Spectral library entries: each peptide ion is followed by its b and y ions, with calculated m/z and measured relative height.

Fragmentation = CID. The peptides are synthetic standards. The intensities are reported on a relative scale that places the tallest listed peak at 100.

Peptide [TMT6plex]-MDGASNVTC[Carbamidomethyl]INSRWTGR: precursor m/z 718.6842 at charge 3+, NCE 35
232.140 4 y_2
333.188 7 y_3
338.188 2 y_5++
361.211 11 b_1
381.704 5 y_6++
438.725 1 y_7++
476.238 74 b_2
495.267 18 y_8++
519.267 22 y_4
533.259 12 b_3
575.283 4 y_9++
604.296 30 b_4
625.807 9 y_10++
675.369 5 y_5
691.328 26 b_5
732.362 6 y_12++
762.401 6 y_6
775.878 7 y_13++
805.371 46 b_6
811.397 12 y_14++
818.393 27 b_13++
839.908 100 y_15++
876.443 9 y_7
897.421 54 y_16++
904.440 17 b_7
911.432 11 b_14++
961.956 9 b_15++
989.528 26 y_8
990.467 72 b_16++
1005.487 11 b_8
1165.518 5 b_9
1278.602 9 b_10
1392.645 2 b_11

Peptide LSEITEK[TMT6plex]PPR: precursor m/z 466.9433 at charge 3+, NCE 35
175.119 3 y_1
201.123 10 b_2
272.172 1 y_2
330.166 8 b_3
363.745 14 y_4++
369.224 41 y_3
428.266 29 y_5++
443.250 12 b_4
478.790 63 y_6++
515.803 39 b_7++
535.332 42 y_7++
544.298 3 b_5
564.329 1 b_8++
599.853 100 y_8++
612.855 2 b_9++
643.369 38 y_9++
673.340 2 b_6

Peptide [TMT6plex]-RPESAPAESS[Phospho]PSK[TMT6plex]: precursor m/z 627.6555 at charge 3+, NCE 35
280.684 5 y_3++
306.687 7 b_3++
350.203 6 b_4++
376.276 10 y_1
386.271 11 b_1
434.248 4 b_6++
463.308 6 y_2
469.766 10 b_7++
507.739 2 y_7++
534.288 60 b_8++
556.265 5 y_8++
560.361 100 y_3
577.804 22 b_9++
591.784 3 y_9++
612.367 96 b_3
661.303 2 b_10++
699.399 4 b_4
709.829 4 b_11++
727.359 1 y_4
748.348 4 y_12++
753.345 4 b_12++
770.436 8 b_5
814.391 8 y_5
938.526 2 b_7
1014.471 1 y_7
1067.568 6 b_8
1111.523 4 y_8
1154.600 1 b_9

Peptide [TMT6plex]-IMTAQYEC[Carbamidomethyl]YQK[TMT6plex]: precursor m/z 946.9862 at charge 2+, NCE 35
343.254 49 b_1
376.276 35 y_1
474.295 54 b_2
504.334 22 y_2
575.342 51 b_3
646.380 43 b_4
667.398 31 y_3
774.438 79 b_5
775.863 17 y_10++
827.428 77 y_4
937.501 31 b_6
956.471 42 y_5
1066.544 56 b_7
1119.534 84 y_6
1226.575 21 b_8
1247.593 51 y_7
1318.630 64 y_8
1389.638 17 b_9
1419.678 65 y_9
1517.697 37 b_10
1550.718 100 y_10

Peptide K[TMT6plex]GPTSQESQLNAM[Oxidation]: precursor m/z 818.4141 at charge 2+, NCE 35
351.133 4 y_3
415.287 4 b_2
464.217 4 y_4
586.809 8 b_9++
592.276 4 y_5
613.387 8 b_4
643.351 17 b_10++
679.308 17 y_6
700.419 21 b_5
735.891 100 b_12++
828.478 8 b_6
957.520 21 b_7
1023.441 67 y_9
1044.552 8 b_8
1172.611 21 b_9
1285.695 25 b_10
1399.738 4 b_11

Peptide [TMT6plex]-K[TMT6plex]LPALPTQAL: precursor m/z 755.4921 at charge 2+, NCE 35
331.198 2 y_3
432.245 1 y_4
491.347 39 b_5++
529.298 34 y_5
539.873 5 b_6++
587.428 15 b_1
590.397 21 b_7++
642.382 9 y_6
654.426 100 b_8++
689.945 92 b_9++
700.512 27 b_2
810.472 13 y_8
868.602 17 b_4
923.556 5 y_9
981.686 98 b_5
1179.786 6 b_7

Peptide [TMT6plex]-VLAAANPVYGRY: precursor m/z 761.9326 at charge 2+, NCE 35
329.239 31 b_1
377.698 1 y_6++
395.204 3 y_3
442.323 17 b_2
505.756 2 y_9++
513.360 16 b_3
541.275 11 y_10++
558.267 5 y_4
584.397 21 b_4
597.817 34 y_11++
655.434 16 b_5
657.336 52 y_5
671.396 100 b_11++
754.388 19 y_6
769.477 20 b_6
866.530 2 b_7
868.431 10 y_7
939.468 13 y_8
965.598 10 b_8
1010.505 18 y_9
1081.542 21 y_10
1128.661 3 b_9
1185.683 1 b_10
1194.627 47 y_11
1341.784 2 b_11

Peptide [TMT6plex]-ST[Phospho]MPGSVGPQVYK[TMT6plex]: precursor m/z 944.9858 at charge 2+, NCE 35
317.202 4 b_1
376.276 31 y_1
498.216 18 b_2
539.339 13 y_2
629.257 13 b_3
630.861 8 y_10++
638.407 4 y_3
696.381 2 y_11++
726.310 5 b_4
766.466 3 y_4
783.331 7 b_5
786.888 8 y_12++
863.519 30 y_5
870.363 17 b_6
920.540 34 y_6
969.431 2 b_7
1019.609 10 y_7
1026.453 5 b_8
1106.641 7 y_8
1123.506 1 b_9
1163.662 7 y_9
1251.564 3 b_10
1260.715 100 y_10
1350.633 5 b_11
1391.755 40 y_11
1513.696 7 b_12